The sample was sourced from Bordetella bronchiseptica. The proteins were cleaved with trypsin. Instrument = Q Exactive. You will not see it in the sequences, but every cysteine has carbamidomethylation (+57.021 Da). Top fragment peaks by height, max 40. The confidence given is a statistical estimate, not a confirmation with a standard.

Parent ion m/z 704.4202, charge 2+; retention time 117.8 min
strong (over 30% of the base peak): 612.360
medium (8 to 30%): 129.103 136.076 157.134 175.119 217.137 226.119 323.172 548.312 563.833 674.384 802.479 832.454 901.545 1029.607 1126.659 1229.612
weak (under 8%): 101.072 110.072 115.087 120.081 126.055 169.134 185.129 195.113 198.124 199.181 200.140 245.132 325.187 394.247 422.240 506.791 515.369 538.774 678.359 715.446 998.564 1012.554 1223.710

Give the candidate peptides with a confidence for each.
LAPPQVSAEVLRK (0.99)

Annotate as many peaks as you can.
612.360 y_11²⁺, 1126.659 y_10, 226.119 internal PQ, 802.479 y_7, 901.545 y_8, 563.833 y_10²⁺, 129.103 y_1-H2O, 323.172 internal PPQ, 1029.607 y_9, 157.134 a_2, 185.129 b_2, 325.187 internal PQV, 195.113 internal PP, 1223.710 y_11, 422.240 internal PPQV, 101.072 imm(Q), 715.446 y_6, 198.124 internal PQ-CO, 515.369 y_4, 506.791 y_9-NH3²⁺